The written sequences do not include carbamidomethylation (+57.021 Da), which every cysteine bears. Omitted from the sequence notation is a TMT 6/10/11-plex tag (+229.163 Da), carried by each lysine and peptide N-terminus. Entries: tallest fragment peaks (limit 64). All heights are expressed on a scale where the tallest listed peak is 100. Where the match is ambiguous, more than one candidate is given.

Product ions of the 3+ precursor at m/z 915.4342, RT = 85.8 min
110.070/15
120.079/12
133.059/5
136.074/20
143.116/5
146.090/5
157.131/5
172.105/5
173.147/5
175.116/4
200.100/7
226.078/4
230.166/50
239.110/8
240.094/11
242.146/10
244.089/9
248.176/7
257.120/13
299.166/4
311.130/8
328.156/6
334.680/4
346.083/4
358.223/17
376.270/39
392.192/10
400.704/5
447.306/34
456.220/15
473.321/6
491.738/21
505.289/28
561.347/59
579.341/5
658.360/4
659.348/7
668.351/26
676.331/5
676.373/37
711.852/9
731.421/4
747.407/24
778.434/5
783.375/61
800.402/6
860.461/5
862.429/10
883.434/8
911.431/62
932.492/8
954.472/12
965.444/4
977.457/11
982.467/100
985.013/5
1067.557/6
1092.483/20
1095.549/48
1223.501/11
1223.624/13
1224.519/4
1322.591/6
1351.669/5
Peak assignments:
| m/z | ion |
|---|---|
| 120.079 | Imm-F |
| 136.074 | Imm-Y |
| 172.105 | internal QA-CO |
| 200.100 | internal QA |
| 230.166 | intact tag |
| 242.146 | internal LQ |
| 244.089 | internal DQ |
| 257.120 | internal QQ |
| 299.166 | internal QAV |
| 328.156 | internal QQA |
| 346.083 | internal DDD |
| 358.223 | b1 |
| 376.270 | y1 |
| 447.306 | y2 |
| 505.289 | b2 |
| 561.347 | y3 |
| 658.360 | y4-H2O |
| 659.348 | y4-NH3 |
| 668.351 | b3 |
| 676.373 | y4 |
| 747.407 | y5 |
| 783.375 | b4 |
| 862.429 | y6 |
| 883.434 | a5 |
| 911.431 | b5 |
| 954.472 | a6 |
| 965.444 | b6-NH3 |
| 977.457 | y7 |
| 982.467 | b6 |
| 1067.557 | a7 |
| 1092.483 | y8 |
| 1095.549 | b7 |
| 1322.591 | y10 |
| 1351.669 | b9 |
Rank 1: QFYDQALQQAVMDDDAN(deam)NAK
Match confidence: 98%
Close rivals: n/a
PTMs: deamidation on N17
Chemical formula: C112[13C]8H184N28[15N]2O41S
Calculated mass: 2743.3165 Da
Precursor mass error: -13.0 ppm
Bonds covered: 17 of 19
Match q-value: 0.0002
Protein: CD81 antigen (Cd81, P35762)
Measured neutral mass: 2743.281 Da

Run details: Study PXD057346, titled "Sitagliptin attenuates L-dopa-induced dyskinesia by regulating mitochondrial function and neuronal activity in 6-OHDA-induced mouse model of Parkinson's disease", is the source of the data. Origin (species): Mus musculus. The sample: run type: fraction series; material: striatum; mixed conditions: vehicle + L-dopa and sitagliptin + L-dopa; fraction: fraction 09. For digestion, trypsin was used. Instrument = Orbitrap Exploris 240; fragmentation = HCD.